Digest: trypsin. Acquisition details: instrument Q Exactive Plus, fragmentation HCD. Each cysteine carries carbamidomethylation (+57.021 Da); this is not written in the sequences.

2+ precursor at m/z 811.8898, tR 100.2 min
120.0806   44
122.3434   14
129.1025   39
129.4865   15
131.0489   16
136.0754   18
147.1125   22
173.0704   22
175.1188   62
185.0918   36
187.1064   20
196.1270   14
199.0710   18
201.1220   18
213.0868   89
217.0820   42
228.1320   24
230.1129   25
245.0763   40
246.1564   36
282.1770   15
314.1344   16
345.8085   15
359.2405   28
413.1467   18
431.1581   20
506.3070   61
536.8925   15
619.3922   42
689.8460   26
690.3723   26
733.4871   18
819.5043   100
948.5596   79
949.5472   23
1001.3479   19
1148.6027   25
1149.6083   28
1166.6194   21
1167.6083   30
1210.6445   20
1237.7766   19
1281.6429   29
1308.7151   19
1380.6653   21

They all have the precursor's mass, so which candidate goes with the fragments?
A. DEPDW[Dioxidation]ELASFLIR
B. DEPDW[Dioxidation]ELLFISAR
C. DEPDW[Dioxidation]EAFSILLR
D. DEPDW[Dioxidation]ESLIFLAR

D, peptide DEPDW[Dioxidation]ESLIFLAR.

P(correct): 90%
Peak annotations: 175.1188 y1, 246.1564 y2, 359.2405 y3, 506.3070 y4, 619.3922 y5, 819.5043 y7, 948.5596 y8, 1166.6194 y9, 1281.6429 y10, 689.8460 y11++, 245.0763 b2, 1148.6027 y9-H2O, 1149.6083 y9-NH3, 217.0820 a2, 314.1344 a3, 185.0918 int. PD-CO, 201.1220 int. SL, 213.0868 int. PD, 431.1581 int. PDW[Dioxidation], 120.0806 imm. F